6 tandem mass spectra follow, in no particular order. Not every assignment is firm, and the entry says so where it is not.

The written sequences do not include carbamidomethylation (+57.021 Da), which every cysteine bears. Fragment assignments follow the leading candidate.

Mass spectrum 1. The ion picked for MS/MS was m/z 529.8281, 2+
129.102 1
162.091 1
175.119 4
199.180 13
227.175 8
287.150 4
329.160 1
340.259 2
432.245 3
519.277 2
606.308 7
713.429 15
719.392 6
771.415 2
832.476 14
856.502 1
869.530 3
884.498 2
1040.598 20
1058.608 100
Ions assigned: y4 at 432.245, y5 at 519.277, y6 at 606.308, y7 at 719.392, y8 at 832.476, b2 at 227.175, b3 at 340.259, y1-18 at 129.102, a2 at 199.180
Proposed peptide: LILISSPSTK
Match confidence: 0.50
Other candidates: LIIISSPSTK - 0.50
I/L variants: identical fragment masses.
Measured neutral mass: 1057.642 Da

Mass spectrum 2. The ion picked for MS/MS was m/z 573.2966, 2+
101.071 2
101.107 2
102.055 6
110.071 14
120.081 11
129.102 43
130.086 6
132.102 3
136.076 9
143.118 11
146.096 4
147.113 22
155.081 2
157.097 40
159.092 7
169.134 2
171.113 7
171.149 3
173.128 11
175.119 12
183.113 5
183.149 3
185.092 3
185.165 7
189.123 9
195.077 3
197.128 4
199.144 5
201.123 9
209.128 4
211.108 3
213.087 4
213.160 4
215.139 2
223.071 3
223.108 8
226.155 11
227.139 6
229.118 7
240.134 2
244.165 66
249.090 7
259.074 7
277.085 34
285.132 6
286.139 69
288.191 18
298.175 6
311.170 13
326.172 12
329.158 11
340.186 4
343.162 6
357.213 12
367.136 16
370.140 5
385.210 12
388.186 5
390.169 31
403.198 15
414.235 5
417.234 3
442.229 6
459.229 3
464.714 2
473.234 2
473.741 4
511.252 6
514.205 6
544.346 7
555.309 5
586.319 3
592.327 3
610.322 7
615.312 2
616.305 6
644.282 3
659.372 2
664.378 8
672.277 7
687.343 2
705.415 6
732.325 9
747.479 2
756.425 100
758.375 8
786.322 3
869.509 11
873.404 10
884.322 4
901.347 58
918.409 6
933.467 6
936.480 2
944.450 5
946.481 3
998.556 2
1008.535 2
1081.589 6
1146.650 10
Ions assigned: y1 at 147.113, y5 at 544.346, y6 at 659.372, y7 at 756.425, y8 at 869.509, y9 at 998.556, b2 at 277.085, b3 at 390.169, y1-18 at 129.102, y1-17 at 130.086, y3-17 at 357.213, b2-64 at 213.087, b2-18 at 259.074, b3-64 at 326.172, a2 at 249.090, DGL internal at 286.139, EIP internal at 340.186, PDGLQ internal at 511.252, PDGLQV internal at 610.322, imm Q at 101.071, imm K at 101.107, imm E at 102.055
Proposed peptide: M[Oxidation]EIPDGLQVK
Match confidence: 0.99
Other candidates: none
Modifications: oxidation on M1; Calculated mass: 1144.5798 Da; Bonds covered: 6 of 9; Measured neutral mass: 1144.579 Da; Order taken from the database: G6-V9

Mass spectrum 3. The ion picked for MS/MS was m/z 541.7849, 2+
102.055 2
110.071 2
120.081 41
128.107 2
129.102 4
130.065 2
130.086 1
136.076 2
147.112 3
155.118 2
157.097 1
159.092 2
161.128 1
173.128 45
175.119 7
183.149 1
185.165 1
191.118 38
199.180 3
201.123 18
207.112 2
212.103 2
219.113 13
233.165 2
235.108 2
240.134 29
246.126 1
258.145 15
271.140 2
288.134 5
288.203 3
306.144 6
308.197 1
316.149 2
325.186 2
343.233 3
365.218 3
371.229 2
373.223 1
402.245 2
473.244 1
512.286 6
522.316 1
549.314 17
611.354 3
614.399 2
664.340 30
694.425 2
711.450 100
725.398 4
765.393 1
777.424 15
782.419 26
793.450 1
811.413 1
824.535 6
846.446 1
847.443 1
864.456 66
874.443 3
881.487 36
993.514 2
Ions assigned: y1 at 175.119, y2 at 288.203, y3 at 402.245, y4 at 549.314, y5 at 664.340, y6 at 777.424, y7 at 864.456, b2 at 219.113, b3 at 306.144, y7-18 at 846.446, y8-18 at 993.514, b3-18 at 288.134, a2 at 191.118, SL-28 internal at 173.128, SL internal at 201.123, FS-28 internal at 207.112, FS internal at 235.108, SLD internal at 316.149, imm F at 120.081
Proposed peptide: AFSLDFNLR
Match confidence: 0.99
Other candidates: none
Modifications: none; Calculated mass: 1081.5556 Da; Bonds covered: 7 of 8; Measured neutral mass: 1081.555 Da; Order taken from the database: A1-F2

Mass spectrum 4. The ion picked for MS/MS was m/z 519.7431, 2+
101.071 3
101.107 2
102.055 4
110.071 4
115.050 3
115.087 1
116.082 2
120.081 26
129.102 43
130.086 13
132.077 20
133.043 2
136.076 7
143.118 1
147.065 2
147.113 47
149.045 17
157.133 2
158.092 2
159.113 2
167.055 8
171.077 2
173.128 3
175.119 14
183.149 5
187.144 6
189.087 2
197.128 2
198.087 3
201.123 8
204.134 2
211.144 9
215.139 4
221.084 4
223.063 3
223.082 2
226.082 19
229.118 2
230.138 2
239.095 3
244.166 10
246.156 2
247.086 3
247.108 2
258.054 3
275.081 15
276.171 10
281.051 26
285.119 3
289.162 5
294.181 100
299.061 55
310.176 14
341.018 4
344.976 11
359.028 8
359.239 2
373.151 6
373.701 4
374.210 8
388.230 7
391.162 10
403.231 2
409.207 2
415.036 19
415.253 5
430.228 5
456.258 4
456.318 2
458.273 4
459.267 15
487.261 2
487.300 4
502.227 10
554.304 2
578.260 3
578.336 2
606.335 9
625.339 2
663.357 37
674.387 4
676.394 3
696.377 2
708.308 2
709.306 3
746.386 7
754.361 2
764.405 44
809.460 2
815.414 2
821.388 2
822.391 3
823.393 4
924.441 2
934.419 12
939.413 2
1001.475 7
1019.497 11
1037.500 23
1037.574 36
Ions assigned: y1 at 175.119, y2 at 289.162, y3 at 388.230, y4 at 459.267, y4^2+ at 230.138, y5 at 606.335, y6 at 663.357, y7 at 764.405, y8 at 924.441, b2 at 275.081, y1-17 at 158.092, y7-18^2+ at 373.701, b2-17 at 258.054, a2 at 247.086, imm F at 120.081, imm C(cam) at 133.043
Proposed peptide: NCTGFAVNR
Match confidence: 0.99
Other candidates: none
Modifications: only the fixed ones; Calculated mass: 1037.4713 Da; Bonds covered: 8 of 8; Measured neutral mass: 1037.472 Da; Order taken from the database: none

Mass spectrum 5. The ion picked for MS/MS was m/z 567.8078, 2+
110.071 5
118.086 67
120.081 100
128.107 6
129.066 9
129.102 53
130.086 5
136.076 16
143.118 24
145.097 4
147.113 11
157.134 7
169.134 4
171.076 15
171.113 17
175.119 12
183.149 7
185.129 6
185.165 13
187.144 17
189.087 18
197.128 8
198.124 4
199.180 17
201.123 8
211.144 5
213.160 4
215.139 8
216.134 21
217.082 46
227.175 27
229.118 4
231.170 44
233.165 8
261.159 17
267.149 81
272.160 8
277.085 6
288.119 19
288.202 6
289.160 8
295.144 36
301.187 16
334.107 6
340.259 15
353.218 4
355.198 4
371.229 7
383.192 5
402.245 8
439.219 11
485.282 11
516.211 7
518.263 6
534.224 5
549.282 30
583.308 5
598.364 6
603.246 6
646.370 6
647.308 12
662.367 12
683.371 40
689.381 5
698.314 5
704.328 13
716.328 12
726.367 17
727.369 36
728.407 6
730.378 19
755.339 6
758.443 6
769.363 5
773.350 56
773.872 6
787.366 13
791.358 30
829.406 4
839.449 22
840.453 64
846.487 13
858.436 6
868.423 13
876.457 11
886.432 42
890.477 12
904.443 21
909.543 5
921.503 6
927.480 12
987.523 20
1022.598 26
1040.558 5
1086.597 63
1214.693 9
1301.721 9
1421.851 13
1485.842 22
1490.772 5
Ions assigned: y1 at 118.086, y2 at 231.170, b2 at 171.113, b3 at 272.160, b4 at 371.229, b5 at 518.263, b6 at 647.308, b7 at 704.328, b8 at 791.358, b9 at 904.443, y2-18 at 213.160, b4-18 at 353.218, b6-64 at 583.308, b8-18 at 773.350, b9-18 at 886.432, a2 at 143.118, M[Oxidation]EG internal at 334.107
Proposed peptide: AVTVM[Oxidation]EGSLLV
Match confidence: 0.99
Other candidates: none
Modifications: oxidation on M5; Calculated mass: 1133.6002 Da; Bonds covered: 9 of 10; Measured neutral mass: 1133.601 Da; Order taken from the database: A1-V2

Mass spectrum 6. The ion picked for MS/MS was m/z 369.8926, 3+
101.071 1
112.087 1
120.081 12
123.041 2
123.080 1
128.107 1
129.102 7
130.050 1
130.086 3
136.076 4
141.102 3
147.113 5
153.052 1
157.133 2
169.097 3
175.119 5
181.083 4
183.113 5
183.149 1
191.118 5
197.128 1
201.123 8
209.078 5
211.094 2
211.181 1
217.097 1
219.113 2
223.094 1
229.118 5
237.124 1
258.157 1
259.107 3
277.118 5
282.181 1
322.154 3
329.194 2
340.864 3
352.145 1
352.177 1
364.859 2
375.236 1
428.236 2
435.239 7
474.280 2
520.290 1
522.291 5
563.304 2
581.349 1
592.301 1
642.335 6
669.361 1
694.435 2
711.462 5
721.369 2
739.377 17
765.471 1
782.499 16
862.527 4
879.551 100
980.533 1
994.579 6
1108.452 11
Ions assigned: y1 at 175.119, y3 at 329.194, y6 at 711.462, y7 at 782.499, y8 at 879.551, y9 at 994.579, b2 at 229.118, y5-17 at 581.349, y6-17 at 694.435, y7-17 at 765.471, y8-17 at 862.527, a2 at 201.123, PA-28 internal at 141.102, PA internal at 169.097, PAL internal at 282.181, imm R-17 at 112.087
Proposed peptide: IDPALLRPGR
Match confidence: 0.60
Other candidates: LDPALLRPGR - 0.35
I/L variants: identical fragment masses.
Measured neutral mass: 1106.656 Da

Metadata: Species: Nicotiana benthamiana. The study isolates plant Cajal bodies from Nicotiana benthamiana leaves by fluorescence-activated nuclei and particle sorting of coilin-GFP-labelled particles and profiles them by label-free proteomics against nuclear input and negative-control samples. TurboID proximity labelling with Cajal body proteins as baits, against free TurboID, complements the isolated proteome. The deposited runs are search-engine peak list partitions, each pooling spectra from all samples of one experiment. Cleaved with trypsin. The peak lists were processed by MaxQuant, which moves fragments of known charge to their 1+ m/z.